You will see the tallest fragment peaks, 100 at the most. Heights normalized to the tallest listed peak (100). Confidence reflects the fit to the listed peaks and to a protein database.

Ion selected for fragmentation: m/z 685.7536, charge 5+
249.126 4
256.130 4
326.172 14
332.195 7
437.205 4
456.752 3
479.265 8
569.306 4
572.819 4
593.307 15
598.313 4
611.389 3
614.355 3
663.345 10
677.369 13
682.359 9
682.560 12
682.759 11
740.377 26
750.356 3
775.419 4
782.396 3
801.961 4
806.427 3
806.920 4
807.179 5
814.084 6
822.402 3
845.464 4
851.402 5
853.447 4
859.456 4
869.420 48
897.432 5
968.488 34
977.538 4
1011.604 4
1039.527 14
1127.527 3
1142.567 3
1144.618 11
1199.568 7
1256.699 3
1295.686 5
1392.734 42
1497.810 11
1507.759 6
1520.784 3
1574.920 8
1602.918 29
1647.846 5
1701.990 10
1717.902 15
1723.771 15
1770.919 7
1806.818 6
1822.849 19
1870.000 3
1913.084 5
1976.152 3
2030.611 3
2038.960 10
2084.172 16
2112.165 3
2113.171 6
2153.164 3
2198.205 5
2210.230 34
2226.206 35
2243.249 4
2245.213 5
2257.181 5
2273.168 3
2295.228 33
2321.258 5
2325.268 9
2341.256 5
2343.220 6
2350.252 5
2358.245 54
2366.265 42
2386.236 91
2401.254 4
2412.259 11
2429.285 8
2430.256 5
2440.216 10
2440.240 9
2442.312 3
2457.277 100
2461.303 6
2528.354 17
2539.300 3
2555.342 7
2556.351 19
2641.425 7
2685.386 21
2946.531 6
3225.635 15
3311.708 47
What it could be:
1. [Carbamidomethyl]-ISKEVLAGRPLFPHVLC[Carbamidomethyl]HNC[Carbamidomethyl]AVEFNFGQK (35%)
2. something else (65%)
Peak assignments: 332.195: y(3), 479.265: y(4), 593.307: y(5), 740.377: y(6), 869.420: y(7), 968.488: y(8), 1039.527: y(9), 1199.568: y(10), 1723.771: y(14), 1822.849: y(15), 614.355: b(5), 1011.604: b(9), 1602.918: b(14), 801.961: b(14)^2+, 1701.990: b(15), 2112.165: b(18), 2226.206: b(19), 2386.236: b(20), 2457.277: b(21), 2556.351: b(22), 2685.386: b(23), 851.402: y(7)-18, 2038.960: y(17)-18, 2440.240: b(21)-17, 2539.300: b(22)-17, 1574.920: a(14), 2084.172: a(18), 2198.205: a(19), 2358.245: a(20), 2429.285: a(21), 2528.354: a(22), 682.359: precursor-17^5+, 682.560: precursor-17^5+ M+1, 682.759: precursor-17^5+ M+2, 2113.171: b(18) M+1

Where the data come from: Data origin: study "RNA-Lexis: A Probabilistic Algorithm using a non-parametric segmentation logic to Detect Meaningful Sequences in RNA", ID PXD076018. Sample origin: Homo sapiens. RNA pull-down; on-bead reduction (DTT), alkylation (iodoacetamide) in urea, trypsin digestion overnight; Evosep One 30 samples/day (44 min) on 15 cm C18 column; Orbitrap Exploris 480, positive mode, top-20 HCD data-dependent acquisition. Cleavage enzyme: trypsin. Recorded on Orbitrap Exploris 480. Multiply charged fragments may be listed at their singly charged m/z, since the data were charge-deconvoluted.